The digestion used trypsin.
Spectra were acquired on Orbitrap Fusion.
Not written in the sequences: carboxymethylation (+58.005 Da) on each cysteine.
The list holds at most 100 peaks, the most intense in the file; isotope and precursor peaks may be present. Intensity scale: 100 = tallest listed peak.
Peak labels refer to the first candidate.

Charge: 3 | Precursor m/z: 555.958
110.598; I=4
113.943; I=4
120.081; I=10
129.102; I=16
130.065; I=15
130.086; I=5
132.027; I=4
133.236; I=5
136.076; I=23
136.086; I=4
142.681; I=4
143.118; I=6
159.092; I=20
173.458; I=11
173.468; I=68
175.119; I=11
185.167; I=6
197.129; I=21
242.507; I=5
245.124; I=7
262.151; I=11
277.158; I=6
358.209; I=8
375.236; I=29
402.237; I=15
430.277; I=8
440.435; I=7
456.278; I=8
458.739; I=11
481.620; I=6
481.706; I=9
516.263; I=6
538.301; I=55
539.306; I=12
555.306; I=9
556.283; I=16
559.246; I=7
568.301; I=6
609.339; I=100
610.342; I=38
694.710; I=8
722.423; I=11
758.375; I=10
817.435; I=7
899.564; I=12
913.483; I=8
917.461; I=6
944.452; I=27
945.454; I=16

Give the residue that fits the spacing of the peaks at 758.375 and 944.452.
Difference 186.077, in line with tryptophan (W) (residue mass 186.079).

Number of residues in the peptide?
Residue count: 14.

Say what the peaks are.
136.076 (Y immonium); 159.092 (W immonium); 175.119 (y1); 245.124 (a3); 262.151 (y2); 277.158 (internal YI); 358.209 (y3-NH3); 375.236 (y3); 538.301 (y4); 539.306 (y4 isotope); 609.339 (y5); 610.342 (y5 isotope); 722.423 (y6); 758.375 (b7); 944.452 (b8); 945.454 (b8 isotope)

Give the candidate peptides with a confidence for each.
GNTLKEDWIAYISR
How sure: 99%
Other possibilities: none found

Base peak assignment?
m/z 609.339 is identified as y5, representing the last 5 residues (AYISR), charge 1+.

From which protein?
Mitogen-activated protein kinase kinase kinase kinase 4 (MAP4K4, O95819), residues 122 to 135.